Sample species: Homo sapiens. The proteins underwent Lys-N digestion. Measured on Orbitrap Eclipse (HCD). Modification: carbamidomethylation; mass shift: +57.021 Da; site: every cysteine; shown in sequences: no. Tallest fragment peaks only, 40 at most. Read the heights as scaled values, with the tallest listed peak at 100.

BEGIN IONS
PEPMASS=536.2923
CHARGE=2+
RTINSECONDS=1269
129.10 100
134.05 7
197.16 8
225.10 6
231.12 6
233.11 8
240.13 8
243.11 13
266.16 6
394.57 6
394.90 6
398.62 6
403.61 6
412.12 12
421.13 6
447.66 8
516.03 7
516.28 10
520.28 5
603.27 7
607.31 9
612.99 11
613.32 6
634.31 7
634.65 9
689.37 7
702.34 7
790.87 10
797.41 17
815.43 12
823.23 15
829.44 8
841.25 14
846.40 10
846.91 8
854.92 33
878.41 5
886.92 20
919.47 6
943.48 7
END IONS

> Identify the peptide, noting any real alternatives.
* KQLVSSSVHS (confidence 0.99)

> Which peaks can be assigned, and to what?
225.10 y2-18 | 240.13 b2-17 | 243.11 y2 | 603.27 y6 | 702.34 y7 | 797.41 y8-18 | 815.43 y8 | 943.48 y9

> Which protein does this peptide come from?
Cdc42 effector protein 4 (CDC42EP4, Q9H3Q1), residues 5 to 14.

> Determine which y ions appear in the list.
y2, y6, y7, y8 and y9.